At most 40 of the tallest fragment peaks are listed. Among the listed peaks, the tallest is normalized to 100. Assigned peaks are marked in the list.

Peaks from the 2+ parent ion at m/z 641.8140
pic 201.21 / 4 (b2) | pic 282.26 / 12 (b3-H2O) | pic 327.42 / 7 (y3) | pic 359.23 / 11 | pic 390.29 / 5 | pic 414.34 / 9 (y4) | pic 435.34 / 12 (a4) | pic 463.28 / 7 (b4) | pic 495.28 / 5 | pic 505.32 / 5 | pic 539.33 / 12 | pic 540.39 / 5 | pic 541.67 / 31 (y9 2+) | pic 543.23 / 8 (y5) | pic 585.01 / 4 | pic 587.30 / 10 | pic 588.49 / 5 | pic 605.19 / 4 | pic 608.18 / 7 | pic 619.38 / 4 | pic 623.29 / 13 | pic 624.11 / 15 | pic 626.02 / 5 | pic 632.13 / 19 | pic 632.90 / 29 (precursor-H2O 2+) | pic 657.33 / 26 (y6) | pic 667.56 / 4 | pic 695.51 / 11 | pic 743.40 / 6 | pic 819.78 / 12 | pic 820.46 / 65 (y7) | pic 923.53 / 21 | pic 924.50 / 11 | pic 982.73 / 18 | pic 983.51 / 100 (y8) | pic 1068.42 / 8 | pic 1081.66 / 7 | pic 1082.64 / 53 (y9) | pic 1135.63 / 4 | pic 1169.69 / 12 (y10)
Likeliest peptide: ISVYYNESSSK[+6.0201]
P(correct): 99%
Mods: a heavy SILAC label on K11
Cleavages seen: 8 of 10
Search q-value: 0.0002
Protein's organism: Mus musculus

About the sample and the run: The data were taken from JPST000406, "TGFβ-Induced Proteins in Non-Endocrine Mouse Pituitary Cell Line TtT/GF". Sample origin: Mus musculus. Sample conditions: strain: TtT/GF; material: cultured cells; silac mix: vehicle (light) and TGFβ (heavy); fraction: fraction 11. Proteins were digested with trypsin. Source instrument: LTQ Orbitrap. The fragment scans are low resolution (about ±0.5 m/z).